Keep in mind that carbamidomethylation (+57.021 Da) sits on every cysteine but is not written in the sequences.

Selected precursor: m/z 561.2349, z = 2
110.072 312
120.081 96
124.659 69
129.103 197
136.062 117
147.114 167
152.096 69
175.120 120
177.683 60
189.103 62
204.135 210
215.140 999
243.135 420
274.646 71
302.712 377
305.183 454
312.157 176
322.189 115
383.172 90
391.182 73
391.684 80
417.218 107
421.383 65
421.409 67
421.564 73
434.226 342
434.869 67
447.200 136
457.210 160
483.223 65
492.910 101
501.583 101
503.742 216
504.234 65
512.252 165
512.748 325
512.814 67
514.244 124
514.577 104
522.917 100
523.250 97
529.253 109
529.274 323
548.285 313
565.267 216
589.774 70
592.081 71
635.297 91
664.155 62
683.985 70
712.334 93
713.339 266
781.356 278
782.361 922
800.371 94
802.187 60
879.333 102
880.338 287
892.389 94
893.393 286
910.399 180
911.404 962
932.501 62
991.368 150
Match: LES[Phospho]FMETGK
Estimated confidence: 99%
Monoisotopic mass: 1120.4512 Da
Bonds covered: 7 of 8
Protein match: Interferon-inducible double-stranded RNA-dependent protein kinase activator A (PRKRA, O75569)
Location: 165-173
Species: Homo sapiens
Neutral mass: 1120.455 Da
Peak identities:
110.072 312 ?
120.081 96 Imm-F
124.659 69 ?
129.103 197 y(1)-H2O
136.062 117 ?
147.114 167 y(1)
152.096 69 ?
175.120 120 ?
177.683 60 ?
189.103 62 ?
204.135 210 y(2)
215.140 999 a(2)
243.135 420 b(2)
274.646 71 ?
302.712 377 ?
305.183 454 y(3)
312.157 176 b(3)-H3PO4
322.189 115 ?
383.172 90 ?
391.182 73 y(7)-H3PO4^2
391.684 80 ?
417.218 107 ?
421.383 65 ?
421.409 67 ?
421.564 73 ?
434.226 342 y(4)
434.869 67 ?
447.200 136 ?
457.210 160 ?
483.223 65 ?
492.910 101 ?
501.583 101 ?
503.742 216 ?
504.234 65 ?
512.252 165 ?
512.748 325 ?
512.814 67 ?
514.244 124 ?
514.577 104 ?
522.917 100 ?
523.250 97 ?
529.253 109 ?
529.274 323 ?
548.285 313 ?
565.267 216 y(5)
589.774 70 ?
592.081 71 ?
635.297 91 ?
664.155 62 ?
683.985 70 ?
712.334 93 y(6)
713.339 266 ?
781.356 278 y(7)-H3PO4
782.361 922 ?
800.371 94 ?
802.187 60 ?
879.333 102 y(7)
880.338 287 ?
892.389 94 ?
893.393 286 ?
910.399 180 y(8)-H3PO4
911.404 962 ?
932.501 62 ?
991.368 150 ?

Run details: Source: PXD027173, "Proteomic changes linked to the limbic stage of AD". The sample was obtained from Homo sapiens. Proteins were subjected to digestion with trypsin. Precursors were fragmented using HCD; instrument: Q Exactive HF.